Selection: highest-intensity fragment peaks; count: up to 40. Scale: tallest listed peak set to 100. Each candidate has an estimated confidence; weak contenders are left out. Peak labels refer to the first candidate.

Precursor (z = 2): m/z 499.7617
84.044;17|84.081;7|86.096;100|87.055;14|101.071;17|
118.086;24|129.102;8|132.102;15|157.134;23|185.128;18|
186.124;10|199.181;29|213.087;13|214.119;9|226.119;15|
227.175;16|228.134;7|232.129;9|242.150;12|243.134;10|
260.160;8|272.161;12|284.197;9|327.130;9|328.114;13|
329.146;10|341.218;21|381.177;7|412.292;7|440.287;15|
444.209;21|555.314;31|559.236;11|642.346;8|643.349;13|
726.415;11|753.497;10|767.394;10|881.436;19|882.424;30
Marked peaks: 118.086 [y1 +V]; 232.129 [y2 +N]; 444.209 [y4 +PD]; 559.236 [y5 +D]; 227.175 [b2 +LL]; 341.218 [b3 +N]; 440.287 [b4 +V]; 555.314 [b5 +D]; 767.394 [b7 +PD]; 881.436 [b8 +N]; 214.119 [y2-H2O]; 329.146 [y3-H2O]; 199.181 [a2]; 412.292 [a4]; 213.087 [internal-DP]; 228.134 [internal-LN]; 327.130 [internal-PDN]; 328.114 [internal-DPD]; 86.096 [Imm-L/I]; 87.055 [Imm-N]
Match: LLNVDPDNV (very high, 99%)
Modified residues: none
Formula: C43H71N11O16
Error: +0.8 ppm
Matched intensity: 60%
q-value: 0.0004
Taxon: Homo sapiens
Observed mass: 997.509 Da

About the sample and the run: Origin (species): Homo sapiens. Recorded for this sample: run type: fraction series; strain: SK-N-MC expressing HLA-A*02:01; material: cells; health: Ewing sarcoma; treatment: interferon gamma; dose: 100 IU/mL; time: 24 h; extract: HLA class I peptides (bb7.2 immunoprecipitation); fraction: 8. The experiment did not involve protease digestion of the sample. Mass spectrometer: Orbitrap Fusion. Fragmentation method: HCD.